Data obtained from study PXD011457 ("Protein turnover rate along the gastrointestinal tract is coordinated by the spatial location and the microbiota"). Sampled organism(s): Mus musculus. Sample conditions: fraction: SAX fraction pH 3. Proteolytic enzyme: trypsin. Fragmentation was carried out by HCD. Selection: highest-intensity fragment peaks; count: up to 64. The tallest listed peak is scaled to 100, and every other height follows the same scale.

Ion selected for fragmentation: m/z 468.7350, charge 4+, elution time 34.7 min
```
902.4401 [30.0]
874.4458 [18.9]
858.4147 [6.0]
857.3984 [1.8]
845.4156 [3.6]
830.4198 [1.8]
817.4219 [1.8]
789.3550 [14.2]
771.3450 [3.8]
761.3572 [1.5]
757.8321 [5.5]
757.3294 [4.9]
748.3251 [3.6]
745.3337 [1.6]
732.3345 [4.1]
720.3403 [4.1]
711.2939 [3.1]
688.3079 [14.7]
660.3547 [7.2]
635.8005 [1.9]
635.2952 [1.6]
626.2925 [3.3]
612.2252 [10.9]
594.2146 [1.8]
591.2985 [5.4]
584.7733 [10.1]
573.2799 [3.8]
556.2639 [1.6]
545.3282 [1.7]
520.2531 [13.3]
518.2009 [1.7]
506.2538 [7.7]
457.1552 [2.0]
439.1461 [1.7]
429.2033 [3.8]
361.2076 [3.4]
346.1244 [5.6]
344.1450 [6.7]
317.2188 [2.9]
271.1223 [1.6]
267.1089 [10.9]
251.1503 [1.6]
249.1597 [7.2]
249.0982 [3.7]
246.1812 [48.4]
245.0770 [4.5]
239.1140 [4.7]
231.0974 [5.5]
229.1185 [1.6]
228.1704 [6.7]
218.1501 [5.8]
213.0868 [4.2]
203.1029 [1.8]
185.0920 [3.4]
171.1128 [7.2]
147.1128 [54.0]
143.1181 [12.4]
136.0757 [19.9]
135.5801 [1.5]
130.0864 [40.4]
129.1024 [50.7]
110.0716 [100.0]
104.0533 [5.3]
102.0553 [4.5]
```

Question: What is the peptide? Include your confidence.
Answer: LGLMRDDTLHETEDVK
ID confidence: 99%

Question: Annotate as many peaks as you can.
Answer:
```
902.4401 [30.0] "b8"
874.4458 [18.9] "a8"
858.4147 [6.0] "none"
857.3984 [1.8] "y7"
845.4156 [3.6] "none"
830.4198 [1.8] "none"
817.4219 [1.8] "none"
789.3550 [14.2] "none"
771.3450 [3.8] "none"
761.3572 [1.5] "none"
757.8321 [5.5] "none"
757.3294 [4.9] "none"
748.3251 [3.6] "none"
745.3337 [1.6] "none"
732.3345 [4.1] "none"
720.3403 [4.1] "y6"
711.2939 [3.1] "none"
688.3079 [14.7] "none"
660.3547 [7.2] "none"
635.8005 [1.9] "none"
635.2952 [1.6] "none"
626.2925 [3.3] "none"
612.2252 [10.9] "none"
594.2146 [1.8] "none"
591.2985 [5.4] "y5"
584.7733 [10.1] "y10-H2O 2+"
573.2799 [3.8] "none"
556.2639 [1.6] "none"
545.3282 [1.7] "none"
520.2531 [13.3] "none"
518.2009 [1.7] "int(MRDD)"
506.2538 [7.7] "none"
457.1552 [2.0] "none"
439.1461 [1.7] "none"
429.2033 [3.8] "y7 2+"
361.2076 [3.4] "y3"
346.1244 [5.6] "int(TED)"
344.1450 [6.7] "int(EDV)"
317.2188 [2.9] "none"
271.1223 [1.6] "none"
267.1089 [10.9] "int(HE)"
251.1503 [1.6] "int(LH)"
249.1597 [7.2] "none"
249.0982 [3.7] "int(HE-H2O)"
246.1812 [48.4] "y2"
245.0770 [4.5] "int(ED)"
239.1140 [4.7] "int(HE-CO)"
231.0974 [5.5] "int(ET)"
229.1185 [1.6] "none"
228.1704 [6.7] "y2-H2O"
218.1501 [5.8] "none"
213.0868 [4.2] "int(ET-H2O)"
203.1029 [1.8] "int(ET-CO)"
185.0920 [3.4] "none"
171.1128 [7.2] "b2"
147.1128 [54.0] "y1"
143.1181 [12.4] "a2"
136.0757 [19.9] "none"
135.5801 [1.5] "none"
130.0864 [40.4] "y1-NH3"
129.1024 [50.7] "y1-H2O"
110.0716 [100.0] "imm. H"
104.0533 [5.3] "imm. M"
102.0553 [4.5] "imm. E"
```

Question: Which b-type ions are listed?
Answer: b2 and b8.